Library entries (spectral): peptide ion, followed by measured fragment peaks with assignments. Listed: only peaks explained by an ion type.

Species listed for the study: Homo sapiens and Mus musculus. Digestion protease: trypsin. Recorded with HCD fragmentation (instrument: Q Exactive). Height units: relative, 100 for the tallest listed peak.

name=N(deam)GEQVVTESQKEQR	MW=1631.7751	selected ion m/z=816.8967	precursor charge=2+
mass/charge	Relative [%]	ion
284.088	6	b3-H2O
302.098	30	b3
303.177	25	y2
412.146	7	b4-H2O
430.158	52	b4
432.219	11	y3
529.226	52	b5
552.785	14	y9 2+
560.320	6	y4
602.318	7	y10 2+
657.840	11	y11-NH3 2+
759.383	23	y13 2+
775.399	32	y6
807.887	18	p-H2O 2+
808.384	22	p-NH3 2+
904.455	28	y7
1005.497	100	y8
1104.568	93	y9
1203.637	32	y10
Match confidence: secure